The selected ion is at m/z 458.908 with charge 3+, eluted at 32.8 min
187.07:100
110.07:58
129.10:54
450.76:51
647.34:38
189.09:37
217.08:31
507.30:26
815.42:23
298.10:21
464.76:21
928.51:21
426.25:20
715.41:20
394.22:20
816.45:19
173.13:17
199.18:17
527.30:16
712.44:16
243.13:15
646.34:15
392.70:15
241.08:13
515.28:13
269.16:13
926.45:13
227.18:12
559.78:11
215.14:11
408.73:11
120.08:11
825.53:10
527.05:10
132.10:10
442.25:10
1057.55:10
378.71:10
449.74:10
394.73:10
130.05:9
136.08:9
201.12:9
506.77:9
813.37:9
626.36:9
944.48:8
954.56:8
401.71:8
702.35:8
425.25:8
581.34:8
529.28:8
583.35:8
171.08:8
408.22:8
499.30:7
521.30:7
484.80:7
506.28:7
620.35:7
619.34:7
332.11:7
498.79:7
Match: SEDKKNIILEEG (confidence 99%)
Modifications: none
Chemical formula: C58H99N15O23
Theoretical neutral mass: 1373.7038 Da
Bonds covered: 6 of 11
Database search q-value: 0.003
Source protein: Cofilin-1 (CFL1, P23528)
Peak annotations: 187.07 [y2-H2O]; 189.09 [a2]; 217.08 [b2]; 332.11 [b3]; 408.22 [b7^2]; 464.76 [b8^2]; 521.30 [b9^2]; 702.35 [b6]; 815.42 [b7]; 928.51 [b8]

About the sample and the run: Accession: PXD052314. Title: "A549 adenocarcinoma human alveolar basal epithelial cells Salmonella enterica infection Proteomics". Organisms in this study: Escherichia coli and Homo sapiens. Sample details: strain: A549; material: cells. No protease digestion was performed before the peptides were measured. Setup: Orbitrap Exploris 480, HCD.